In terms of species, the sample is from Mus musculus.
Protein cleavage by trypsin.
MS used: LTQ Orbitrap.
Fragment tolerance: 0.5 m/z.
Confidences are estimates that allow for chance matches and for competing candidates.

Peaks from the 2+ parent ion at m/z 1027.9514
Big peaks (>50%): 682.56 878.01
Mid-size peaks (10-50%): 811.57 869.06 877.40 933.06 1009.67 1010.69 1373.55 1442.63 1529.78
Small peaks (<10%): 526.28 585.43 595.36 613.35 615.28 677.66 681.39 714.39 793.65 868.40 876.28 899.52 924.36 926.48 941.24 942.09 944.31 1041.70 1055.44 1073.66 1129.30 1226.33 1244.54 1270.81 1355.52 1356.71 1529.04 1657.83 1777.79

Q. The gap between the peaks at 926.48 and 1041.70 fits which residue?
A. The gap equals 115.22 and corresponds to aspartate (D), which has a residue mass of 115.03.

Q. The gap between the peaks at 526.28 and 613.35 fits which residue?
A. The gap amounts to 87.07; the matching residue is serine (S) at residue mass 87.03.

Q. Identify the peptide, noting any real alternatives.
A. GDQPGASGDNDDDEPPPLPR(+6)
Chance of being right: 0.99

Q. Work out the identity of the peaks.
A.
682.56 y6
811.57 y7
926.48 y8
1041.70 y9
1270.81 y11
1529.78 y14
1657.83 y16
878.01 y17(2+)
942.09 y18(2+)
526.28 b6
613.35 b7
899.52 b10
1244.54 b13
1373.55 b14
1777.79 b18
793.65 y7-H2O
869.06 y17-H2O(2+)
933.06 y18-H2O(2+)
595.36 b7-H2O
1355.52 b14-H2O
1442.63 y13 or a15
1356.71 b14-H2O iso1

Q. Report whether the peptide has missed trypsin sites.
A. No missed cleavages.

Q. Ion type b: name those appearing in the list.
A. b6, b7, b10, b13, b14 and b18.

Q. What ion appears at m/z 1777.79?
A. Peak m/z 1777.79 -> b18: the first 18 residues (GDQPGASGDNDDDEPPPL), charge 1+.

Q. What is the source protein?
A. Membrane-associated progesterone receptor component 1 (Pgrmc1, O55022), residues 48 to 67.